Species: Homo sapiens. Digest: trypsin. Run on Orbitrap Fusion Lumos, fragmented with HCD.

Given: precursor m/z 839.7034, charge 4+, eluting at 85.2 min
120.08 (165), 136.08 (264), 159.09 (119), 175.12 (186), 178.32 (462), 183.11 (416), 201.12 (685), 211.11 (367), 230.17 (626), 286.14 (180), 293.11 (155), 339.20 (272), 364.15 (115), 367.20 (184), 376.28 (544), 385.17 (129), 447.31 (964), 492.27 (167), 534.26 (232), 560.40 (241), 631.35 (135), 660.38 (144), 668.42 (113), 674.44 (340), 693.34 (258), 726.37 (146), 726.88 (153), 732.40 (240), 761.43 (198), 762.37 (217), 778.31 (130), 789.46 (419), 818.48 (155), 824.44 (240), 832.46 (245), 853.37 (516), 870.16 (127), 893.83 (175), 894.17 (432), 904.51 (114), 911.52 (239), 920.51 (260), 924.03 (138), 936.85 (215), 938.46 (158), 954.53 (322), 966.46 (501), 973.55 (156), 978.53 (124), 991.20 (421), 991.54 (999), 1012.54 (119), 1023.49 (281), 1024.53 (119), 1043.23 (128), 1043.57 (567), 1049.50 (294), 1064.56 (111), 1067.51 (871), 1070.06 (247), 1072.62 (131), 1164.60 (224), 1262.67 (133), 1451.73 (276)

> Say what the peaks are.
[(175.12, "y1 +R"), (631.35, "y5"), (732.40, "y6 +T"), (978.53, "y8 +FV"), (1164.60, "y10 +GE"), (761.43, "y11 2+ +K[TMT6plex]"), (954.53, "y14 2+ +SWL"), (832.46, "y17 3+ +K[TMT6plex]DD"), (893.83, "y19 3+ +AL"), (936.85, "y20 3+ +E"), (991.20, "y21 3+ +Y"), (1043.23, "y23 3+ +GV"), (286.14, "b3 +EVG"), (211.11, "b2-H2O"), (367.20, "b4-H2O"), (201.12, "a2"), (364.15, "internal YEA"), (120.08, "imm. F"), (136.08, "imm. Y"), (159.09, "imm. W"), (230.17, "cleaved tag"), (894.17, "y19 3+ iso1"), (991.54, "y21 3+ iso1")]

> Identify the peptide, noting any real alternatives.
* EVGVYEALK[TMT6plex]DDSWLK[TMT6plex]GEFVTTVQQR	0.99